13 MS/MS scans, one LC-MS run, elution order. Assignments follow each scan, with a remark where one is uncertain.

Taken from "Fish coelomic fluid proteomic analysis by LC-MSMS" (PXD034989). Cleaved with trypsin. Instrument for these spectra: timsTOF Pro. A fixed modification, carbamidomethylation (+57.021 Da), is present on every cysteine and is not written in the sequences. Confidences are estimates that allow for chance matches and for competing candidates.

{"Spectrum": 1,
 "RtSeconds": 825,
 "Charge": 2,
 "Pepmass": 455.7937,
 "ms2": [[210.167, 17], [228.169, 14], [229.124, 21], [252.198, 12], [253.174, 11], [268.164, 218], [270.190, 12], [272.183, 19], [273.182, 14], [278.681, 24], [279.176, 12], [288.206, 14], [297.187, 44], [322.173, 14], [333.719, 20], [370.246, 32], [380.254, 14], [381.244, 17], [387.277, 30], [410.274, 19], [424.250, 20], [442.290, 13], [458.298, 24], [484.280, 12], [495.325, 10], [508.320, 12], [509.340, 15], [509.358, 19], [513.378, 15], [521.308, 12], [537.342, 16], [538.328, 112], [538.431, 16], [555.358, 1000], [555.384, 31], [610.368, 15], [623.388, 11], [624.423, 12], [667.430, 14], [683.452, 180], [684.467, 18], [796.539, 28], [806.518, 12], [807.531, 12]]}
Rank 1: NLKPAVIR
Match probability: 0.80
Other possibilities: none of these, probability 0.20
What each peak is:
288.21	y2
387.28	y3
555.36	y5
683.45	y6
796.54	y7
623.39	b6
370.25	y3-NH3
538.33	y5-NH3
333.72	y6-NH3^2
268.16	internal PAV
410.27	internal LKPA

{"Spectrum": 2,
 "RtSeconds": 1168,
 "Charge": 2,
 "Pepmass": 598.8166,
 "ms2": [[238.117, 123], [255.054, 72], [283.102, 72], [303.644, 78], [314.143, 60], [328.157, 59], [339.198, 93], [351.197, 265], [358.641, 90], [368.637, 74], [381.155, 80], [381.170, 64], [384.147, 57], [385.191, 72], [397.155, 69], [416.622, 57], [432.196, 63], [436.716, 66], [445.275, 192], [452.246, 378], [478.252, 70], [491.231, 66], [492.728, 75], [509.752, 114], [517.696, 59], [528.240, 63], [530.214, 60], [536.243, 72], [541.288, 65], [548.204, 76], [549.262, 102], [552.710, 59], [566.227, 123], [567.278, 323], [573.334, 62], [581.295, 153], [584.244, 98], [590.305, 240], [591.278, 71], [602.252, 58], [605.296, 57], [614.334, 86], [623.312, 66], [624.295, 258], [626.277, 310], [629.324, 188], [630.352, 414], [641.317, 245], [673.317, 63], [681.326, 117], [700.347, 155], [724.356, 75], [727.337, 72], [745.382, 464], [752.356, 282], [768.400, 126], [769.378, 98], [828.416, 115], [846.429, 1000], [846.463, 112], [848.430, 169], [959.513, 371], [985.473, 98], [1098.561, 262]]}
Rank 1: none found

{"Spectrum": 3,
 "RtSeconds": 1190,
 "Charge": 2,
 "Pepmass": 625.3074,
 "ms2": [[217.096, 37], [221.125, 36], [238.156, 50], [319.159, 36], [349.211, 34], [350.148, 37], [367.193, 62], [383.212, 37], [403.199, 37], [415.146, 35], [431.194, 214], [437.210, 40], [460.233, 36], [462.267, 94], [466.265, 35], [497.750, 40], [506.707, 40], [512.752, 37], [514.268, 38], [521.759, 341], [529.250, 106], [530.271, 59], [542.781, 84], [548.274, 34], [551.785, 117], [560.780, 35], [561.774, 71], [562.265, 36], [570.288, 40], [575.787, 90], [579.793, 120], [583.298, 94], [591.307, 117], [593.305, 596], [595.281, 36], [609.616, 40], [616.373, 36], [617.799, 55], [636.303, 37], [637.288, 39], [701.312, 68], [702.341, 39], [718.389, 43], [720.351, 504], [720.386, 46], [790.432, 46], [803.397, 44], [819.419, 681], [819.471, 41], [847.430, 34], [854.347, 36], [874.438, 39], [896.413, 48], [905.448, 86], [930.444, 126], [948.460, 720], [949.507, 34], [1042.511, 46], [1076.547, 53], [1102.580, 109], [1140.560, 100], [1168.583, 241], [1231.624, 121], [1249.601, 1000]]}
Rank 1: not identified

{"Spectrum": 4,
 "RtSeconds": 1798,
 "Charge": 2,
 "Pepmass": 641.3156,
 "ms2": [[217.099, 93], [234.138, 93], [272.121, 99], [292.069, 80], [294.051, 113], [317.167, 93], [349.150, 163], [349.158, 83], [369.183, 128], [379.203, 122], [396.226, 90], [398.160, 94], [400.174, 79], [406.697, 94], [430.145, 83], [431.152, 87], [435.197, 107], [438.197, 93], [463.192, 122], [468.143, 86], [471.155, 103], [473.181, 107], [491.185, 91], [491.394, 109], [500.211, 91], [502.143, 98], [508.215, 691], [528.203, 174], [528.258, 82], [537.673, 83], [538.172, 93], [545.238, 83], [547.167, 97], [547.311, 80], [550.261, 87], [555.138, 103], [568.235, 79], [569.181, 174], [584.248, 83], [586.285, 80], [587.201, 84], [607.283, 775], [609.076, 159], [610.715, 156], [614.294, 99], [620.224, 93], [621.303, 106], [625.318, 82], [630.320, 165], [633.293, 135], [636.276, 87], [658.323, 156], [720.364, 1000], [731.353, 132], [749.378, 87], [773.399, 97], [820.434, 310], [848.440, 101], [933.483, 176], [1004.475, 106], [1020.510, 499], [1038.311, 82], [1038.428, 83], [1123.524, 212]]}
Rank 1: FNSNVIVCNSK
Match probability: 0.95
Other possibilities: none in contention
What each peak is:
508.22	y4
607.28	y5
720.36	y6
933.48	y8
1020.51	y9
349.15	b3
463.19	b4
491.19	y4-NH3
545.24	b5-NH3
658.32	b6-NH3
435.20	a4

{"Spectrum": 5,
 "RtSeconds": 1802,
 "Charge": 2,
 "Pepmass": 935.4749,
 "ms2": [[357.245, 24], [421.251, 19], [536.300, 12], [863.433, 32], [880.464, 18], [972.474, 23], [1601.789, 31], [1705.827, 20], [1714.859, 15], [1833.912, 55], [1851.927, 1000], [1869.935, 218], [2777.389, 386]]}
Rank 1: HIGIGTYQHDVSQSSLK
Match probability: 0.60
Other possibilities: none of these, probability 0.40
What each peak is:
863.43	y8
421.25	b4
1601.79	y15-H2O
1714.86	y16-H2O
1705.83	b16-H2O
1869.94	precursor

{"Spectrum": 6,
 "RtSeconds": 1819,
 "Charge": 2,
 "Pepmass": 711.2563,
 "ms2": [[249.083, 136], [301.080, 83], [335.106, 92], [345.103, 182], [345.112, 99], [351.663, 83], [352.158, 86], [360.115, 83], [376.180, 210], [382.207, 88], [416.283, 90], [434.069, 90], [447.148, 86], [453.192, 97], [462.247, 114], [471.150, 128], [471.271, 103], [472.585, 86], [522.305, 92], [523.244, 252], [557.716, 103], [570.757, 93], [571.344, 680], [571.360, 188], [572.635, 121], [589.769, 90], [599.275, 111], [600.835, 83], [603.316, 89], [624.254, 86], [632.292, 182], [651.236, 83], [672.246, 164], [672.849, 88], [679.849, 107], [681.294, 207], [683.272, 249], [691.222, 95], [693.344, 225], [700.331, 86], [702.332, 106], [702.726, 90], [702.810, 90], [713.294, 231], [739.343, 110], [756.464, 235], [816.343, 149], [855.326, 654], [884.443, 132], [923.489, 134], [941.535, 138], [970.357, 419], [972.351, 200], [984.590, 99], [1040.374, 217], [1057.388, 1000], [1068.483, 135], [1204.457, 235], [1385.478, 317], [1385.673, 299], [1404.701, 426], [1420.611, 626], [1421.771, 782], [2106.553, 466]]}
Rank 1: GCFSDGDCFGGDK
Match probability: 0.98
Other possibilities: none in contention
What each peak is:
376.18	y4
523.24	y5
683.27	y6
855.33	y8
970.36	y9
1057.39	y10
1204.46	y11
1040.37	y10-NH3

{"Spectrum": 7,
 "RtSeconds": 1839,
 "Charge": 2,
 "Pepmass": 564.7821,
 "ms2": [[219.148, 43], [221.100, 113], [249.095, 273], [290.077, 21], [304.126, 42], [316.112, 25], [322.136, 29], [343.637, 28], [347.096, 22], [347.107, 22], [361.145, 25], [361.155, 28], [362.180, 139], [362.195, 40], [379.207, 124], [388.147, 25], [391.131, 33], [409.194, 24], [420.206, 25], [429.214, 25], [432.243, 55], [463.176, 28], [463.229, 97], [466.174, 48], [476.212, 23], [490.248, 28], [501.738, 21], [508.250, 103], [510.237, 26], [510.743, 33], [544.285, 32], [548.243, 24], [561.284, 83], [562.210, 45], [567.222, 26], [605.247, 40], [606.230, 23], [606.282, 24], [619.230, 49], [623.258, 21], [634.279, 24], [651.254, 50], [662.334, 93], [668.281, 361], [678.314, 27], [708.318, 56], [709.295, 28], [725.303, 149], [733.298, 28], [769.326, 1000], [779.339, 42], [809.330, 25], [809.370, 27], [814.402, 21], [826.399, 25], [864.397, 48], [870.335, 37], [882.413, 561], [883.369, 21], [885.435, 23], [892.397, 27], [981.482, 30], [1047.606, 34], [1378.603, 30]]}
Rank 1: FVGYTEDGLK
Match probability: 0.90
Other possibilities: none in contention
What each peak is:
432.24	y4
561.28	y5
662.33	y6
882.41	y8
981.48	y9
864.40	y8-H2O
219.15	a2

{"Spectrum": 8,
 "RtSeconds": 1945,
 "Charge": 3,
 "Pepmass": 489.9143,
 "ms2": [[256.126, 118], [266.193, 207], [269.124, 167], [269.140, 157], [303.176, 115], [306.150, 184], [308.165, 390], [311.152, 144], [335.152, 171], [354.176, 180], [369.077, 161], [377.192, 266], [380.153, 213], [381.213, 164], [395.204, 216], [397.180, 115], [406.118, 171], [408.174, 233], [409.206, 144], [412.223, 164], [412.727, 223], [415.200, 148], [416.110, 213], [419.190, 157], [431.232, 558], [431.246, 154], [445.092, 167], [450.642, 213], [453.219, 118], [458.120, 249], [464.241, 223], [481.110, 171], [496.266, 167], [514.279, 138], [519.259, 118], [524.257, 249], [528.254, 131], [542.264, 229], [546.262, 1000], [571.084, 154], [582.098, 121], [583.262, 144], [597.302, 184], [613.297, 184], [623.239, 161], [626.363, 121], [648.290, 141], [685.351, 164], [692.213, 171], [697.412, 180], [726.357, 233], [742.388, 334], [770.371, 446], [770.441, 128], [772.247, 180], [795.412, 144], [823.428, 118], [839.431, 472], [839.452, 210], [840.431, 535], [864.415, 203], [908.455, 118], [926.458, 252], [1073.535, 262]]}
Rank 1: QRQESFSSSQKR
Match probability: 0.55
Other possibilities: none of these, probability 0.45
What each peak is:
839.43	y7
926.46	y8
528.25	y9^2
542.26	b4
583.26	b10^2
908.46	y8-H2O
524.26	b4-H2O
306.15	b5-H2O^2

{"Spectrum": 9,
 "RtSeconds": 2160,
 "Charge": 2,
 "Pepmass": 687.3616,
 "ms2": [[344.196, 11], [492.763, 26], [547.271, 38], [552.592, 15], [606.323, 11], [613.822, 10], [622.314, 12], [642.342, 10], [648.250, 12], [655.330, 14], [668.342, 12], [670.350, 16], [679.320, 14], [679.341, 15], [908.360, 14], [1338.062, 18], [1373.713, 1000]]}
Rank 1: FLEGLEERPQR
Match probability: 0.60
Other possibilities: none of these, probability 0.40
What each peak is:
492.76	y8^2
613.82	y10^2
668.34	y5-NH3
1373.71	precursor

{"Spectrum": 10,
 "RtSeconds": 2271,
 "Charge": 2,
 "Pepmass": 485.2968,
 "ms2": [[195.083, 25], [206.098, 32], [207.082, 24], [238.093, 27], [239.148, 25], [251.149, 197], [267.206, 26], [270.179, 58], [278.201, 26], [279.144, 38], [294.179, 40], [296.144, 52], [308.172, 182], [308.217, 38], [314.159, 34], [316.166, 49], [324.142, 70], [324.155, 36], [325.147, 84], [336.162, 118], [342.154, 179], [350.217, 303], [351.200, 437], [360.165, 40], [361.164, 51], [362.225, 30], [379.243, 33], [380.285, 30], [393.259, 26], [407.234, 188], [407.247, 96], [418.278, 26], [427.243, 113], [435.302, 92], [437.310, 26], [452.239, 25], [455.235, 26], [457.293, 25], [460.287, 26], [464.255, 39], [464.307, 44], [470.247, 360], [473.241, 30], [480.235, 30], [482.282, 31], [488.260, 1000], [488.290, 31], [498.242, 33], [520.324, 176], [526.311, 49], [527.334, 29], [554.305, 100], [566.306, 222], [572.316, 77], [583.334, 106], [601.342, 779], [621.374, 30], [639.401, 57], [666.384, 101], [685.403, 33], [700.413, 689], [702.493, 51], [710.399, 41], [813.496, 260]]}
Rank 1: GVIVLHGFK
Match probability: 0.95
Other possibilities: none in contention
What each peak is:
294.18	y2
351.20	y3
488.26	y4
601.34	y5
700.41	y6
813.50	y7
407.25	y7^2
270.18	b3
470.25	y4-H2O
251.15	internal LH
308.17	internal LHG
342.15	internal HGF
350.22	internal VLH
407.23	internal VLHG
455.24	internal LHGF

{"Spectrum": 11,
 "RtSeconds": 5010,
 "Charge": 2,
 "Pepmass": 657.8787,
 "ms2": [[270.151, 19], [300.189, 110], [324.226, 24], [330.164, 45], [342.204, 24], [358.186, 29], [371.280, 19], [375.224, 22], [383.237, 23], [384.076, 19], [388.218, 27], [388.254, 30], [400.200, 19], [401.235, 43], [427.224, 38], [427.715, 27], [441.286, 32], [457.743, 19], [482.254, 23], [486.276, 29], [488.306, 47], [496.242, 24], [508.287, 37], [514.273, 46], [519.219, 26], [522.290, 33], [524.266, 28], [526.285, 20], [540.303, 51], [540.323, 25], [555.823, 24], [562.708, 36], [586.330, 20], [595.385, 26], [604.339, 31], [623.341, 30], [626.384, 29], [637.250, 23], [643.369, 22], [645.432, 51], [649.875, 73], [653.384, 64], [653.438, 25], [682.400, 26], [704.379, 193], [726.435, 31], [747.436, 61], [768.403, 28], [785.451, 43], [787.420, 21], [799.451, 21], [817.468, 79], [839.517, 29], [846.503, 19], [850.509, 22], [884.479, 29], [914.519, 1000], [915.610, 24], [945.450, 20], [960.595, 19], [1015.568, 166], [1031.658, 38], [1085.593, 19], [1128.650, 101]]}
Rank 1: SVLTPITDLLDK
Match probability: 0.98
Other possibilities: none in contention
What each peak is:
375.22	y3
488.31	y4
704.38	y6
817.47	y7
914.52	y8
1015.57	y9
508.29	y9^2
1128.65	y10
300.19	b3
401.24	b4
799.45	y7-H2O
555.82	y10-H2O^2
330.16	internal ITD
342.20	internal DLL
540.30	internal PITDL
653.38	internal PITDLL

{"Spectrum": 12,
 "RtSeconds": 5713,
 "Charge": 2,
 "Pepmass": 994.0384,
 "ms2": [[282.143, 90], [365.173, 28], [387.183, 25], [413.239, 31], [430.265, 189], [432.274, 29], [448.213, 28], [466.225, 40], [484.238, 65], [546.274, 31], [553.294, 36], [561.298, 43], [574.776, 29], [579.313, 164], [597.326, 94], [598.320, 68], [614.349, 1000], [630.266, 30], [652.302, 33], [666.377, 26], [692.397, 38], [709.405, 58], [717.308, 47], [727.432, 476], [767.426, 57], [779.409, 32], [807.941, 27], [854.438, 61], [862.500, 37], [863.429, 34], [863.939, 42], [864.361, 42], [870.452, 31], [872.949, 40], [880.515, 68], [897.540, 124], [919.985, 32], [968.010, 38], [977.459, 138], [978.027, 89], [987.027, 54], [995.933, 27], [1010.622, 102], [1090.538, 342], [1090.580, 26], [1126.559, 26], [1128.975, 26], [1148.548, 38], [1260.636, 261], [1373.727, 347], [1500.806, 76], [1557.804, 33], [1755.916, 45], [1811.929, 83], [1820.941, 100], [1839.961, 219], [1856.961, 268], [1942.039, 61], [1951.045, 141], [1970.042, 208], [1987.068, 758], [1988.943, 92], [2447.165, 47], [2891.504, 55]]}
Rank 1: MRNVIIGLIPCKICGDK
Match probability: 0.85
Other possibilities: none of these, probability 0.15
What each peak is:
977.46	y8
1090.54	y9
1260.64	y11
1373.73	y12
614.35	b5
727.43	b6
897.54	b8
1010.62	b9
484.24	b4-NH3
597.33	b5-NH3
767.43	b7-NH3
880.52	b8-NH3
1987.07	precursor

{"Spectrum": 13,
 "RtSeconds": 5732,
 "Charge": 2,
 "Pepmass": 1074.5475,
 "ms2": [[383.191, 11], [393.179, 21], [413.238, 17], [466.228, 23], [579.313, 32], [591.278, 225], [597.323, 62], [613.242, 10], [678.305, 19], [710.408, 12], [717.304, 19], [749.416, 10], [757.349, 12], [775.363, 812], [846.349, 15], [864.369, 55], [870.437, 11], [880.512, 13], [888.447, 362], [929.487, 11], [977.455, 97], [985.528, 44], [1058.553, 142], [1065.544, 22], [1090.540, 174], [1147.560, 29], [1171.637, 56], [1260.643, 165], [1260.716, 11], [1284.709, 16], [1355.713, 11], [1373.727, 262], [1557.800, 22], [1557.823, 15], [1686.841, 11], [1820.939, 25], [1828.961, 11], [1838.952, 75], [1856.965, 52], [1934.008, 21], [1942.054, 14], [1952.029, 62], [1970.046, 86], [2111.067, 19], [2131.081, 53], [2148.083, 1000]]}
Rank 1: VELGVDM[Oxidation]KLGLGLNWGGDMK
Match probability: 0.70
Other possibilities: VELGVDM[Oxidation]KLGLLGNWGGDMK, probability 0.10; none of these, probability 0.20
What each peak is (top candidate):
393.18	y3
977.46	y9
1090.54	y10
1147.56	y11
1260.64	y12
888.45	b8
1058.55	b10
1171.64	b11
870.44	b8-H2O
1065.54	precursor-H2O^2
2148.08	precursor